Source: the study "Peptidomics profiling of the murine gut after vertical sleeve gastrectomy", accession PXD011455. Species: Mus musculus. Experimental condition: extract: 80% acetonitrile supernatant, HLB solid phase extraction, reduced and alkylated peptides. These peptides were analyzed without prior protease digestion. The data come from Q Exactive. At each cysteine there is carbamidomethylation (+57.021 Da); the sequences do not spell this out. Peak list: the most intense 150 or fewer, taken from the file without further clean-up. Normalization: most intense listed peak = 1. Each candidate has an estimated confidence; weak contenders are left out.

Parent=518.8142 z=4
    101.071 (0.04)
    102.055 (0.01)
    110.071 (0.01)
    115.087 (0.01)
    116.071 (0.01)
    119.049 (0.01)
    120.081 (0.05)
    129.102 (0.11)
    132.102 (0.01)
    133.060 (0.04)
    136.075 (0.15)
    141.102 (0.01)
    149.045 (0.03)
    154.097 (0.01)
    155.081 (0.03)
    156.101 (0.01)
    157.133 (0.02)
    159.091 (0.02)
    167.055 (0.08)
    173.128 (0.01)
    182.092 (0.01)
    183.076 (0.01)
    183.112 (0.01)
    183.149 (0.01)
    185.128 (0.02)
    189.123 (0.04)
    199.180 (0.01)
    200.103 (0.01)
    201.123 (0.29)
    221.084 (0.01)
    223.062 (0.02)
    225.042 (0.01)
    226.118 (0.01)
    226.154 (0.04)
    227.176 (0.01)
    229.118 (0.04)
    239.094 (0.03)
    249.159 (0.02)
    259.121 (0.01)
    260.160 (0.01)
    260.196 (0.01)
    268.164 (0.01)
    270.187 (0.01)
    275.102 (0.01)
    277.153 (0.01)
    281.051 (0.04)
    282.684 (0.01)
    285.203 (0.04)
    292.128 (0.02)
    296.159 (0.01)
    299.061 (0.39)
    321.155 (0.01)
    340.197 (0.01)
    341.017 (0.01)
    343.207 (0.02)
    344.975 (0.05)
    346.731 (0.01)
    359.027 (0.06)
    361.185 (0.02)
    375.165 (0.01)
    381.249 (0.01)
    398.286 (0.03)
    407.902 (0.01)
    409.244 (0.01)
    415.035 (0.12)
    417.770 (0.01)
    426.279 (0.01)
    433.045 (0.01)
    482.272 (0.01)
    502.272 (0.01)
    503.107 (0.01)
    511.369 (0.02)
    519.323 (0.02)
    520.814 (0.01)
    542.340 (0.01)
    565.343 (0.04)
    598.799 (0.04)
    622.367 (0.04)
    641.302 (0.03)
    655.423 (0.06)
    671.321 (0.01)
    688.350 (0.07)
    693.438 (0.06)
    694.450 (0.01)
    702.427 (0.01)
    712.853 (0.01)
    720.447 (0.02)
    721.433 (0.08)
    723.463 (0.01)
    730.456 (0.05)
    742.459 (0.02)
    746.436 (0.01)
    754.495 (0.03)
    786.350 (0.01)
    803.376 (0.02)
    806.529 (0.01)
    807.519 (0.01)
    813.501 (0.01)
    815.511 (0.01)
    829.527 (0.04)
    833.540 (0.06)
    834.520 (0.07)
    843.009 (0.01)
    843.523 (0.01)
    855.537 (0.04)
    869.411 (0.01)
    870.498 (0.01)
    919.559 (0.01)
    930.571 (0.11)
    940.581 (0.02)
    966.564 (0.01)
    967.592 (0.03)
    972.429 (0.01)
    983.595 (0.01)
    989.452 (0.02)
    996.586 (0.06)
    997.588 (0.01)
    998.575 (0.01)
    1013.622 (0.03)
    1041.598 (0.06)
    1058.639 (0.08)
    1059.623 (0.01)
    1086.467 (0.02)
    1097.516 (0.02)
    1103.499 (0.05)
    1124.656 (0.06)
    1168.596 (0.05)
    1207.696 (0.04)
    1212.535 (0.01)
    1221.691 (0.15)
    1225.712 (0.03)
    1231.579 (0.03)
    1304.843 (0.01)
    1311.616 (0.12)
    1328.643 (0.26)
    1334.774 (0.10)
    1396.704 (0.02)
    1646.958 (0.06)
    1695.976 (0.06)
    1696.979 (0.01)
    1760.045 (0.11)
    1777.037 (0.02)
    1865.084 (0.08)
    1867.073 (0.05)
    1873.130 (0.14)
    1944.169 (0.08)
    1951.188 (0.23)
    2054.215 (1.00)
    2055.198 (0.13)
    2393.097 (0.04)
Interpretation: QALLRGVLYQTVSRKVALG
P(correct): 0.99
Elemental formula: C93H162N28O25 | Error: +0.5 ppm | Matched intensity: 27% | Backbone bonds with an ion: 12 of 18 | Source protein: Collagen alpha-1(VI) chain (Col6a1, Q04857) | Position in protein: 1007-1025 | Protein's organism: Mus musculus | Measured neutral mass: 2071.228 Da
Fragment annotation: 189.123 is y2; 260.160 is y3; 730.456 is y7; 829.527 is y8; 930.571 is y9; 1058.639 is y10; 1221.691 is y11; 407.902 is y11 3+; 1334.774 is y12; 1646.958 is y15; 1760.045 is y16; 1873.130 is y17; 1944.169 is y18; 200.103 is b2; 426.279 is b8 2+; 1041.598 is y10-NH3; 520.814 is y10-H2O 2+; 182.092 is b2-H2O; 183.076 is b2-NH3; 296.159 is b3-NH3; 409.244 is b4-NH3; 565.343 is b5-NH3; 282.684 is b5-H2O 2+; 720.447 is b7-H2O; 721.433 is b7-NH3; 833.540 is b8-H2O; 834.520 is b8-NH3; 996.586 is b9-H2O; 1124.656 is b10-H2O; 1225.712 is b11-H2O; 1867.073 is b17-NH3; 101.071 is a1; 343.207 is internal-VSR; 136.075 is immonium Y; 997.588 is b9-H2O isotope